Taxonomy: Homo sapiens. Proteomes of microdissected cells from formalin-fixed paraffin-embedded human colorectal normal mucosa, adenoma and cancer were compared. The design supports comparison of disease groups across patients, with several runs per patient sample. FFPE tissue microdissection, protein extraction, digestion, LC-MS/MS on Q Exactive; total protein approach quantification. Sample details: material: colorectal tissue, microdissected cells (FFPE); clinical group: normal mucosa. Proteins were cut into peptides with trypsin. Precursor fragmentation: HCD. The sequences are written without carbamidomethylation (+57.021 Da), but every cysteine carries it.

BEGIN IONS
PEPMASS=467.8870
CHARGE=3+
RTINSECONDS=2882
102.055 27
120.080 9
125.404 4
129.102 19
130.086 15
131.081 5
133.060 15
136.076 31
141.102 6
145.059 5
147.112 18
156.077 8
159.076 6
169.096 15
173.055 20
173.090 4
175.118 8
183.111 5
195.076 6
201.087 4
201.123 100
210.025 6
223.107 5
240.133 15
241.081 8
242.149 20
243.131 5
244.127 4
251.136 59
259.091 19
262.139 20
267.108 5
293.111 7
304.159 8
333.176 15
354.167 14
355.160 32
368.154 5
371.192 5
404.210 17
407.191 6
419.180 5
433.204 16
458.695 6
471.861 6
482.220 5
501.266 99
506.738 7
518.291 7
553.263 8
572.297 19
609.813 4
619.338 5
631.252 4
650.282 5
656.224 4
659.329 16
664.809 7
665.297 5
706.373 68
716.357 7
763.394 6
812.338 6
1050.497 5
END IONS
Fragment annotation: {"147.112": "y1", "262.139": "y2", "333.176": "y3", "404.210": "y4", "501.266": "y5", "251.136": "y5^2", "572.297": "y6", "659.329": "y7", "716.357": "y8", "259.091": "b2", "129.102": "y1-H2O", "130.086": "y1-NH3", "244.127": "y2-H2O", "407.191": "y9-H2O^2", "506.738": "y11-H2O^2", "241.081": "b2-H2O", "354.167": "b3-H2O", "482.220": "b4-H2O", "553.263": "b5-H2O", "812.338": "b8-H2O", "102.055": "a1", "131.081": "internal SA-CO", "141.102": "internal AP-CO", "145.059": "internal GS", "159.076": "internal SA", "169.096": "internal AP", "173.055": "internal N[+0.9840]G", "240.133": "internal APA", "242.149": "internal LQ", "243.131": "internal EL", "355.160": "internal PAAD", "371.192": "internal ELQ"}
Likeliest peptide: EELQAN[+0.9840]GSAPAADK
Confidence: 98%
Alternative assignments: none
Monoisotopic mass: 1400.6420 Da | Precursor mass error: -2.0 ppm | Precursor neutral mass: 1400.639 Da